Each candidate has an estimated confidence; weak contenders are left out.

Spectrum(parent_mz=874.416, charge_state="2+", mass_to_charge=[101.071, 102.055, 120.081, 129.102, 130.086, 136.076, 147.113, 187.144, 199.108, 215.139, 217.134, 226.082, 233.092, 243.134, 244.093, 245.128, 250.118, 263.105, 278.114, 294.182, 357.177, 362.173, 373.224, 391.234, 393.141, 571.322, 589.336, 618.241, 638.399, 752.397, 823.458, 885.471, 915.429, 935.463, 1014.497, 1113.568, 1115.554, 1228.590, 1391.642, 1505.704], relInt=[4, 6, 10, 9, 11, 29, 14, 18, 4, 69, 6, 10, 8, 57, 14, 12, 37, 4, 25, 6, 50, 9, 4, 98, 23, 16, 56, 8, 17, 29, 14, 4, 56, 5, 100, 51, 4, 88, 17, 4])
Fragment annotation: y1 147.11 | y2 294.18 | y3 391.23 | y5 589.34 | y6 752.40 | y7 915.43 | y8 1014.50 | y9 1113.57 | y10 1228.59 | y12 1505.70 | b2 243.13 | b3 357.18 | y1-H2O 129.10 | y1-NH3 130.09 | y3-H2O 373.22 | y5-H2O 571.32 | b5-NH3 618.24 | a2 215.14 | int PT 199.11 | int PF-CO 217.13 | int EN-H2O 226.08 | int EN 244.09 | int PF 245.13 | int NY-CO 250.12 | int VM(+31.99) 263.11 | int NY 278.11 | int VVM(+31.99) 362.17 | int NYD 393.14 | Imm-E 102.06 | Imm-F 120.08 | Imm-Y 136.08
Putative peptide: LENYDVVM(+31.99)YPTPFK (confidence 0.90)
Intensity explained: 91% | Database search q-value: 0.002 | Protein: Acetyl-CoA carboxylase, putative (Tb08.10K10.720, Q57YR7) | Protein positions: 1169-1182 | Protein's organism: Trypanosoma brucei | Observed mass: 1746.817 Da

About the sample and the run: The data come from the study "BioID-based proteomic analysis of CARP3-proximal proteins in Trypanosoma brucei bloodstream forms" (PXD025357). Sample: Trypanosoma brucei. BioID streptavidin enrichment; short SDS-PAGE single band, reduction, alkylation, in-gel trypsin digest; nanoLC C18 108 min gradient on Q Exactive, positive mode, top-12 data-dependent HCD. Sample conditions: material: cells; time: bloodstream form. The protease here was trypsin. The data come from Q Exactive. Where isotope peaks gave a fragment's charge, it was converted to its singly charged m/z.